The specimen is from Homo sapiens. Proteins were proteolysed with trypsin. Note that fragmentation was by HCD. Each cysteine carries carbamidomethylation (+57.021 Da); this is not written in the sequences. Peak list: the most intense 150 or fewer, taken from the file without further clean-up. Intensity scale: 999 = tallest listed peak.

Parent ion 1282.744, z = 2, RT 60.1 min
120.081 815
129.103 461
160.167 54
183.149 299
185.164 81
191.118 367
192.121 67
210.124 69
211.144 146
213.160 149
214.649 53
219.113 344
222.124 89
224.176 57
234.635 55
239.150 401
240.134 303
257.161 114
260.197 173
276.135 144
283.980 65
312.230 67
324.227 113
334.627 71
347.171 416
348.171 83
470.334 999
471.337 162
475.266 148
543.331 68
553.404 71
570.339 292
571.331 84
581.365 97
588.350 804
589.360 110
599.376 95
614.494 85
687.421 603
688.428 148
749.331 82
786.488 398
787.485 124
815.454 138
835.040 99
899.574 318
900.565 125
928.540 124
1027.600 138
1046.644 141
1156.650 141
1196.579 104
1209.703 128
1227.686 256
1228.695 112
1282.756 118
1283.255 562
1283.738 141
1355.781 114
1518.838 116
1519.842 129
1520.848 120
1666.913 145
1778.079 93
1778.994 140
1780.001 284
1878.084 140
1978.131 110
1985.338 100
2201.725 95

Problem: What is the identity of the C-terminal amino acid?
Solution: K = lysine.

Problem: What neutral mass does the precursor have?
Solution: Applying (m/z − 1.00728) × 2 yields 2563.473 Da.

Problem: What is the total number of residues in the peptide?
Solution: Peptide length = 22 residues.

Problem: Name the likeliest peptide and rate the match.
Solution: AFQKIVVLFYKAEVLSEEPILK (99%)

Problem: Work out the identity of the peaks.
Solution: y2 = 260.197, y4 = 470.334, y5 = 599.376, y7 = 815.454, y8 = 928.540, y9 = 1027.600, y10 = 1156.650, y11 = 1227.686, y12 = 1355.781, y13 = 1518.838, y15 = 1778.994, y16 = 1878.084, b2 = 219.113, b3 = 347.171, b4 = 475.266, b5 = 588.350, b6 = 687.421, b7 = 786.488, b8 = 899.574, b9 = 1046.644, b10 = 1209.703, y1-H2O = 129.103, y5-H2O = 581.365, b5-H2O = 570.339, b5-NH3 = 571.331, a2 = 191.118, PI-CO internal = 183.149, IV-CO internal = 185.164, PI internal = 211.144, IV internal = 213.160, QK internal = 257.161, FQ internal = 276.135, IVV internal = 312.230, PIL internal = 324.227, imm F = 120.081, a2 13C = 192.121, b3 13C = 348.171, y4 13C = 471.337, b6 13C = 688.428, b7 13C = 787.485, y11 13C = 1228.695, y13 13C = 1519.842, y13 13C2 = 1520.848, y15 13C = 1780.001

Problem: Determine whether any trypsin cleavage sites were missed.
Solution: The peptide has 2, after K4 and K11.

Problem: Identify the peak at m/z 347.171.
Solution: m/z 347.171 is labelled b3, which refers to the first 3 residues (AFQ), charge 1+.

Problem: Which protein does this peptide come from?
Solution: eIF5-mimic protein 2 (BZW1, Q7L1Q6), residues 358 to 379.